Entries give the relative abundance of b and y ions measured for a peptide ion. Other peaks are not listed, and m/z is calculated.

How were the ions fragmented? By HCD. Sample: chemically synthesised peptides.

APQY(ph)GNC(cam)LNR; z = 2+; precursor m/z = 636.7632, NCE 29
<peaks>
x = 169.097; RelativeIntensity = 40; ann = b2
x = 175.119; RelativeIntensity = 30; ann = y1
x = 289.162; RelativeIntensity = 50; ann = y2
x = 297.156; RelativeIntensity = 20; ann = b3
x = 402.246; RelativeIntensity = 30; ann = y3
x = 540.185; RelativeIntensity = 50; ann = b4
x = 552.718; RelativeIntensity = 70; ann = y8++
x = 562.277; RelativeIntensity = 40; ann = y4
x = 597.207; RelativeIntensity = 10; ann = b5
x = 601.245; RelativeIntensity = 999; ann = y9++
x = 676.320; RelativeIntensity = 20; ann = y5
x = 711.250; RelativeIntensity = 10; ann = b6
x = 733.341; RelativeIntensity = 130; ann = y6
x = 976.371; RelativeIntensity = 170; ann = y7
x = 1104.429; RelativeIntensity = 50; ann = y8
</peaks>

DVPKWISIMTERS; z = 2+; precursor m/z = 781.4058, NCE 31
<peaks>
x = 215.103; RelativeIntensity = 40; ann = b2
x = 262.151; RelativeIntensity = 20; ann = y2
x = 312.155; RelativeIntensity = 20; ann = b3
x = 391.194; RelativeIntensity = 20; ann = y3
x = 492.241; RelativeIntensity = 40; ann = y4
x = 561.784; RelativeIntensity = 10; ann = y9++
x = 623.282; RelativeIntensity = 90; ann = y5
x = 625.832; RelativeIntensity = 110; ann = y10++
x = 626.330; RelativeIntensity = 130; ann = b5
x = 674.358; RelativeIntensity = 999; ann = y11++
x = 723.892; RelativeIntensity = 60; ann = y12++
x = 728.884; RelativeIntensity = 10; ann = b12++
x = 736.366; RelativeIntensity = 80; ann = y6
x = 739.414; RelativeIntensity = 30; ann = b6
x = 823.398; RelativeIntensity = 370; ann = y7
x = 936.482; RelativeIntensity = 340; ann = y8
x = 1122.561; RelativeIntensity = 519; ann = y9
x = 1250.656; RelativeIntensity = 80; ann = y10
x = 1347.709; RelativeIntensity = 90; ann = y11
</peaks>

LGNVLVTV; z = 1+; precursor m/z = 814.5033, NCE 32
<peaks>
x = 171.113; RelativeIntensity = 30; ann = b2
x = 219.134; RelativeIntensity = 170; ann = y2
x = 285.156; RelativeIntensity = 769; ann = b3
x = 384.224; RelativeIntensity = 999; ann = b4
x = 497.308; RelativeIntensity = 569; ann = b5
x = 596.377; RelativeIntensity = 220; ann = b6
x = 697.424; RelativeIntensity = 160; ann = b7
</peaks>

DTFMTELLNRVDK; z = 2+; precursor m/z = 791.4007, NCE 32
<peaks>
x = 147.113; RelativeIntensity = 130; ann = y1
x = 217.082; RelativeIntensity = 210; ann = b2
x = 262.140; RelativeIntensity = 180; ann = y2
x = 361.208; RelativeIntensity = 50; ann = y3
x = 364.150; RelativeIntensity = 420; ann = b3
x = 429.264; RelativeIntensity = 10; ann = y7++
x = 493.785; RelativeIntensity = 10; ann = y8++
x = 495.191; RelativeIntensity = 80; ann = b4
x = 517.309; RelativeIntensity = 100; ann = y4
x = 544.309; RelativeIntensity = 180; ann = y9++
x = 596.238; RelativeIntensity = 80; ann = b5
x = 609.829; RelativeIntensity = 200; ann = y10++
x = 631.352; RelativeIntensity = 350; ann = y5
x = 683.363; RelativeIntensity = 300; ann = y11++
x = 725.281; RelativeIntensity = 50; ann = b6
x = 733.887; RelativeIntensity = 160; ann = y12++
x = 744.436; RelativeIntensity = 519; ann = y6
x = 838.365; RelativeIntensity = 70; ann = b7
x = 857.520; RelativeIntensity = 519; ann = y7
x = 986.563; RelativeIntensity = 490; ann = y8
x = 1087.611; RelativeIntensity = 999; ann = y9
x = 1218.651; RelativeIntensity = 450; ann = y10
x = 1221.593; RelativeIntensity = 80; ann = b10
x = 1320.662; RelativeIntensity = 60; ann = b11
x = 1365.719; RelativeIntensity = 100; ann = y11
x = 1435.689; RelativeIntensity = 90; ann = b12
</peaks>

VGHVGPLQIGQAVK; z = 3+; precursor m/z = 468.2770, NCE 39
<peaks>
x = 147.113; RelativeIntensity = 400; ann = y1
x = 157.097; RelativeIntensity = 10; ann = b2
x = 225.627; RelativeIntensity = 20; ann = b5++
x = 246.181; RelativeIntensity = 340; ann = y2
x = 274.153; RelativeIntensity = 150; ann = b6++
x = 294.156; RelativeIntensity = 999; ann = b3
x = 317.218; RelativeIntensity = 310; ann = y3
x = 330.695; RelativeIntensity = 30; ann = b7++
x = 393.224; RelativeIntensity = 280; ann = b4
x = 445.277; RelativeIntensity = 100; ann = y4
x = 450.246; RelativeIntensity = 589; ann = b5
x = 502.298; RelativeIntensity = 879; ann = y5
x = 547.299; RelativeIntensity = 230; ann = b6
x = 615.382; RelativeIntensity = 549; ann = y6
x = 660.383; RelativeIntensity = 350; ann = b7
x = 743.441; RelativeIntensity = 70; ann = y7
x = 788.441; RelativeIntensity = 160; ann = b8
</peaks>

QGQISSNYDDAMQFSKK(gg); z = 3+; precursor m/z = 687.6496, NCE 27
<peaks>
x = 186.087; RelativeIntensity = 120; ann = b2
x = 314.146; RelativeIntensity = 240; ann = b3
x = 376.208; RelativeIntensity = 70; ann = y5++
x = 389.251; RelativeIntensity = 200; ann = y2
x = 427.230; RelativeIntensity = 180; ann = b4
x = 441.729; RelativeIntensity = 100; ann = y6++
x = 476.283; RelativeIntensity = 460; ann = y3
x = 514.262; RelativeIntensity = 70; ann = b5
x = 623.351; RelativeIntensity = 999; ann = y4
x = 673.806; RelativeIntensity = 60; ann = y10++
x = 715.337; RelativeIntensity = 160; ann = b7
x = 730.827; RelativeIntensity = 50; ann = y11++
x = 751.410; RelativeIntensity = 539; ann = y5
x = 774.343; RelativeIntensity = 120; ann = y12++
x = 817.859; RelativeIntensity = 320; ann = y13++
x = 874.401; RelativeIntensity = 100; ann = y14++
x = 882.450; RelativeIntensity = 410; ann = y6
x = 938.431; RelativeIntensity = 30; ann = y15++
x = 953.487; RelativeIntensity = 180; ann = y7
x = 993.427; RelativeIntensity = 30; ann = b9
x = 1068.514; RelativeIntensity = 160; ann = y8
x = 1108.454; RelativeIntensity = 140; ann = b10
x = 1179.491; RelativeIntensity = 220; ann = b11
x = 1183.541; RelativeIntensity = 170; ann = y9
x = 1310.532; RelativeIntensity = 40; ann = b12
x = 1346.604; RelativeIntensity = 40; ann = y10
</peaks>

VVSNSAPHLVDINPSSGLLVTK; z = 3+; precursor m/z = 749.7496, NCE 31
<peaks>
x = 147.113; RelativeIntensity = 80; ann = y1
x = 199.144; RelativeIntensity = 759; ann = b2
x = 248.160; RelativeIntensity = 370; ann = y2
x = 286.176; RelativeIntensity = 100; ann = b3
x = 347.229; RelativeIntensity = 200; ann = y3
x = 396.704; RelativeIntensity = 20; ann = b8++
x = 400.219; RelativeIntensity = 20; ann = b4
x = 451.271; RelativeIntensity = 539; ann = y9++
x = 453.246; RelativeIntensity = 30; ann = b9++
x = 460.313; RelativeIntensity = 180; ann = y4
x = 487.251; RelativeIntensity = 40; ann = b5
x = 508.293; RelativeIntensity = 30; ann = y10++
x = 558.288; RelativeIntensity = 30; ann = b6
x = 560.293; RelativeIntensity = 70; ann = b11++
x = 573.397; RelativeIntensity = 40; ann = y5
x = 616.835; RelativeIntensity = 20; ann = b12++
x = 630.419; RelativeIntensity = 130; ann = y6
x = 673.857; RelativeIntensity = 20; ann = b13++
x = 717.451; RelativeIntensity = 300; ann = y7
x = 722.383; RelativeIntensity = 10; ann = b14++
x = 792.400; RelativeIntensity = 60; ann = b8
x = 796.954; RelativeIntensity = 60; ann = y15++
x = 804.483; RelativeIntensity = 280; ann = y8
x = 845.480; RelativeIntensity = 340; ann = y16++
x = 880.999; RelativeIntensity = 40; ann = y17++
x = 901.535; RelativeIntensity = 999; ann = y9
x = 905.484; RelativeIntensity = 100; ann = b9
x = 924.515; RelativeIntensity = 60; ann = y18++
x = 981.536; RelativeIntensity = 70; ann = y19++
x = 1004.552; RelativeIntensity = 90; ann = b10
x = 1015.578; RelativeIntensity = 230; ann = y10
x = 1025.052; RelativeIntensity = 659; ann = y20++
x = 1074.587; RelativeIntensity = 60; ann = y21++
x = 1119.579; RelativeIntensity = 210; ann = b11
x = 1128.662; RelativeIntensity = 100; ann = y11
x = 1232.663; RelativeIntensity = 110; ann = b12
x = 1243.689; RelativeIntensity = 170; ann = y12
x = 1342.758; RelativeIntensity = 150; ann = y13
x = 1346.706; RelativeIntensity = 140; ann = b13
x = 1455.842; RelativeIntensity = 80; ann = y14
x = 1592.901; RelativeIntensity = 20; ann = y15
x = 1689.953; RelativeIntensity = 50; ann = y16
</peaks>

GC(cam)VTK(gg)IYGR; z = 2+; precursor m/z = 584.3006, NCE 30
<peaks>
x = 175.119; RelativeIntensity = 100; ann = y1
x = 218.059; RelativeIntensity = 639; ann = b2
x = 232.140; RelativeIntensity = 260; ann = y2
x = 317.128; RelativeIntensity = 130; ann = b3
x = 375.716; RelativeIntensity = 30; ann = y5++
x = 395.204; RelativeIntensity = 360; ann = y3
x = 418.175; RelativeIntensity = 80; ann = b4
x = 426.240; RelativeIntensity = 150; ann = y6++
x = 475.775; RelativeIntensity = 160; ann = y7++
x = 508.288; RelativeIntensity = 400; ann = y4
x = 555.790; RelativeIntensity = 90; ann = y8++
x = 660.313; RelativeIntensity = 60; ann = b5
x = 750.426; RelativeIntensity = 370; ann = y5
x = 773.397; RelativeIntensity = 70; ann = b6
x = 851.473; RelativeIntensity = 999; ann = y6
x = 950.542; RelativeIntensity = 539; ann = y7
</peaks>

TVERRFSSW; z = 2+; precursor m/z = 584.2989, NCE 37
<peaks>
x = 201.123; RelativeIntensity = 652; ann = b2
x = 205.097; RelativeIntensity = 999; ann = y1
x = 292.129; RelativeIntensity = 521; ann = y2
x = 321.688; RelativeIntensity = 304; ann = b5++
x = 395.222; RelativeIntensity = 65; ann = b6++
x = 419.720; RelativeIntensity = 999; ann = y6++
x = 438.738; RelativeIntensity = 195; ann = b7++
x = 482.254; RelativeIntensity = 586; ann = b8++
x = 484.241; RelativeIntensity = 65; ann = y7++
x = 486.267; RelativeIntensity = 87; ann = b4
x = 533.775; RelativeIntensity = 109; ann = y8++
x = 682.331; RelativeIntensity = 174; ann = y5
</peaks>

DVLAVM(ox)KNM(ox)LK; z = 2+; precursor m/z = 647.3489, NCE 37
<peaks>
x = 147.113; RelativeIntensity = 172; ann = y1
x = 215.103; RelativeIntensity = 999; ann = b2
x = 260.197; RelativeIntensity = 64; ann = y2
x = 325.189; RelativeIntensity = 11; ann = y5++
x = 328.187; RelativeIntensity = 526; ann = b3
x = 398.706; RelativeIntensity = 43; ann = y6++
x = 399.224; RelativeIntensity = 258; ann = b4
x = 407.232; RelativeIntensity = 86; ann = y3
x = 444.236; RelativeIntensity = 21; ann = b8++
x = 448.241; RelativeIntensity = 54; ann = y7++
x = 483.759; RelativeIntensity = 75; ann = y8++
x = 498.292; RelativeIntensity = 32; ann = b5
x = 517.754; RelativeIntensity = 21; ann = b9++
x = 521.275; RelativeIntensity = 140; ann = y4
x = 540.301; RelativeIntensity = 75; ann = y9++
x = 649.370; RelativeIntensity = 150; ann = y5
x = 796.406; RelativeIntensity = 118; ann = y6
x = 887.466; RelativeIntensity = 21; ann = b8
x = 895.474; RelativeIntensity = 118; ann = y7
x = 966.511; RelativeIntensity = 107; ann = y8
x = 1079.595; RelativeIntensity = 54; ann = y9
</peaks>

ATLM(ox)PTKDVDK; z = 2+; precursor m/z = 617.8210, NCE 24
<peaks>
x = 147.113; RelativeIntensity = 180; ann = y1
x = 173.092; RelativeIntensity = 70; ann = b2
x = 262.140; RelativeIntensity = 120; ann = y2
x = 286.176; RelativeIntensity = 90; ann = b3
x = 361.208; RelativeIntensity = 180; ann = y3
x = 433.212; RelativeIntensity = 270; ann = b4
x = 475.237; RelativeIntensity = 250; ann = y8++
x = 476.235; RelativeIntensity = 50; ann = y4
x = 531.779; RelativeIntensity = 509; ann = y9++
x = 582.302; RelativeIntensity = 210; ann = y10++
x = 604.330; RelativeIntensity = 30; ann = y5
x = 705.378; RelativeIntensity = 20; ann = y6
x = 802.430; RelativeIntensity = 999; ann = y7
x = 874.434; RelativeIntensity = 170; ann = b8
x = 949.466; RelativeIntensity = 210; ann = y8
x = 973.502; RelativeIntensity = 120; ann = b9
x = 1062.550; RelativeIntensity = 80; ann = y9
x = 1088.529; RelativeIntensity = 210; ann = b10
</peaks>